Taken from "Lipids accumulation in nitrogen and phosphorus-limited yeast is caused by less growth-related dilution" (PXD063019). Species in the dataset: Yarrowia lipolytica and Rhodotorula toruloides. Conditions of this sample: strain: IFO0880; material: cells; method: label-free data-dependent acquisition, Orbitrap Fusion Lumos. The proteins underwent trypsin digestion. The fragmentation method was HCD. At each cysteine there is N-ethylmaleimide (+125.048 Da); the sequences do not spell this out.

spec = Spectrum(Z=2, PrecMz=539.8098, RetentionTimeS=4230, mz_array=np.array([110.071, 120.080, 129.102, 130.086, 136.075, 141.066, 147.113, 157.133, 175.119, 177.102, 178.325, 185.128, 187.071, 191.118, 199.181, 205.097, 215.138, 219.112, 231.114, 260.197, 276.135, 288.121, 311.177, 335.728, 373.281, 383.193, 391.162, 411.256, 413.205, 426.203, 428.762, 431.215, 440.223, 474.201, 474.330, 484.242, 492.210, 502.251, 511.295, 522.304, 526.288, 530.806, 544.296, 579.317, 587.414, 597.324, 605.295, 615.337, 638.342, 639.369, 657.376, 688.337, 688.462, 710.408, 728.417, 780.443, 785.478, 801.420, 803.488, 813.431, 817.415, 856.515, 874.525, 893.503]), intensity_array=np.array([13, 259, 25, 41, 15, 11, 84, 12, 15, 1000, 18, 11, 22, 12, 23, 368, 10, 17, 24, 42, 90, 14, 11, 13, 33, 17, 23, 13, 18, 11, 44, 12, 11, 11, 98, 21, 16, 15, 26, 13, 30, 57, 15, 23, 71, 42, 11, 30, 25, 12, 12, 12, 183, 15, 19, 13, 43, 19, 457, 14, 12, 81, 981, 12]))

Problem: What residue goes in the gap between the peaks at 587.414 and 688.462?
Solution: The step is 101.048; threonine (T) has residue mass 101.048 and matches it.

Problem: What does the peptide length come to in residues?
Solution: Residue count: 10.

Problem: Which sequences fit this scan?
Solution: GFADTITLIK (prob. 99%)

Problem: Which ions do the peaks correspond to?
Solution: 120.080 (immonium F), 129.102 (y(1)-18), 130.086 (y(1)-17), 147.113 (y(1)), 177.102 (a(2)), 187.071 (int(AD)), 191.118 (int(FA-28)), 205.097 (b(2)), 215.138 (int(TI)), 219.112 (int(FA)), 260.197 (y(2)), 276.135 (b(3)), 288.121 (int(ADT)), 335.728 (y(6)-18(2+)), 373.281 (y(3)), 391.162 (b(4)), 428.762 (y(8)-18(2+)), 431.215 (int(DTIT)), 474.201 (b(5)-18), 474.330 (y(4)), 492.210 (b(5)), 530.806 (prec-18(2+)), 587.414 (y(5)), 605.295 (b(6)), 688.337 (b(7)-18), 688.462 (y(6)), 785.478 (y(7)-18), 801.420 (b(8)-18), 803.488 (y(7)), 856.515 (y(8)-18), 874.525 (y(8))

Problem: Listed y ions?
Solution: y1, y2, y3, y4, y5, y6, y7 and y8.

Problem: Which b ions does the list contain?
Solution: b2, b3, b4, b5 and b6.

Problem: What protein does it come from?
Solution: type I protein arginine methyltransferase (RHTO0S_21e02674g, A0A061BHV1, Rhodotorula toruloides), residues 108 to 117 (other genes whose proteins hold it: 3).